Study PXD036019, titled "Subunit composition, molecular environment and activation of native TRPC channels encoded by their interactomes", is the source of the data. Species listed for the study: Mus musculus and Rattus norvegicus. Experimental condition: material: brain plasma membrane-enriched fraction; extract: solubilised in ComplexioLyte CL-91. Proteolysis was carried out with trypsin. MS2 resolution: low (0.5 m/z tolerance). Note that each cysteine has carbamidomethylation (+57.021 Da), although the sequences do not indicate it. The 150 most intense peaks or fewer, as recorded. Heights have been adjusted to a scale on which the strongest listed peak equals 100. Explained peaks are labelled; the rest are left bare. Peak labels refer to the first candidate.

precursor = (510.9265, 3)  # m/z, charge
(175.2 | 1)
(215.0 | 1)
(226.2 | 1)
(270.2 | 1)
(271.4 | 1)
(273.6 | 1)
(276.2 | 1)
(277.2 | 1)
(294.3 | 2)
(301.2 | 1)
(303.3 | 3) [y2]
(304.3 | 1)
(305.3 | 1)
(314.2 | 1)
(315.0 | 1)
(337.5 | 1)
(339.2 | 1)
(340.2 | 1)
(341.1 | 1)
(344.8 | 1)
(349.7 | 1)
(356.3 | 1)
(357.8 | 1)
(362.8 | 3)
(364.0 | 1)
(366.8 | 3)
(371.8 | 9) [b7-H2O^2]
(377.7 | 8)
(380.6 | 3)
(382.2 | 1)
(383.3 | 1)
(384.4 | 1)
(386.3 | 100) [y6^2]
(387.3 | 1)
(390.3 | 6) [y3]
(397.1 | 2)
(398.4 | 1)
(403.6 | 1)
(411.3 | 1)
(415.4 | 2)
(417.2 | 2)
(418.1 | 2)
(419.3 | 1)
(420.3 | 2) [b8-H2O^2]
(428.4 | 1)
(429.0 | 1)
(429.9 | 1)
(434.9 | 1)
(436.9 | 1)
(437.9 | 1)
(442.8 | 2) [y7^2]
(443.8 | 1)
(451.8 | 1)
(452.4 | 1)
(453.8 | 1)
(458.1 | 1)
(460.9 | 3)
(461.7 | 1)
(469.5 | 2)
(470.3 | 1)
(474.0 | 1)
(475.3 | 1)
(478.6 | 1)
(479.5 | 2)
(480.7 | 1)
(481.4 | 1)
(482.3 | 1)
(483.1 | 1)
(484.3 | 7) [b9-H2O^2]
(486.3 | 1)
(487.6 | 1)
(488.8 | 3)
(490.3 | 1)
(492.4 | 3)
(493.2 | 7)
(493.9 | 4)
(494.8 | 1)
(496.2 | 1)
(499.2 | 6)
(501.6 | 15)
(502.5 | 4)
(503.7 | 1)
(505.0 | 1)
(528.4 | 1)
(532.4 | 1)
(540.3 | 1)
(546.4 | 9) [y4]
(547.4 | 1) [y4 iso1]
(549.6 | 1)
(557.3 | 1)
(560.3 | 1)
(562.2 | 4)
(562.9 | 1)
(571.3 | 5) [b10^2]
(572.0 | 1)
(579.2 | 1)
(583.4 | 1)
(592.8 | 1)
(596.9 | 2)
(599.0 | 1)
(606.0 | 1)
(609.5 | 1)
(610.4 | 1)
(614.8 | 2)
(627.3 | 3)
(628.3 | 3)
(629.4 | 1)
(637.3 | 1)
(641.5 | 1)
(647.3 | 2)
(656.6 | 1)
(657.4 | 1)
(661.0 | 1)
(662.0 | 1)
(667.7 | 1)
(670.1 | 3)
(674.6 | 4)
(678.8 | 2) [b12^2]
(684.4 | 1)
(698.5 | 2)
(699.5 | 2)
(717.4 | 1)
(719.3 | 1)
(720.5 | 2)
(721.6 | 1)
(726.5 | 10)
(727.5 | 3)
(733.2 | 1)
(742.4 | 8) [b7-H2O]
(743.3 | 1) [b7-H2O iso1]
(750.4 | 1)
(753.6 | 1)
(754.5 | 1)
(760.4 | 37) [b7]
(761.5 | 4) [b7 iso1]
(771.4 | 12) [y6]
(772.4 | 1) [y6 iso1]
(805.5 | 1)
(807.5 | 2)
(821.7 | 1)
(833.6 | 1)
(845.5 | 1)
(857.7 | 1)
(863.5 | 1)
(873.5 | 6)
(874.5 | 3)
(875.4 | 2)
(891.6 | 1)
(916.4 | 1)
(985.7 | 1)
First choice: TTHYGSLPQK(+27.99)SQR - 90%
Mods: formylation on K10; Chemical formula: C65H103N21O22; Calculated mass: 1529.7587 Da; Share of listed intensity explained: 52%; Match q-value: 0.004; From protein: Myelin basic protein (Mbp, P02688); Species: Rattus norvegicus; Observed mass: 1529.758 Da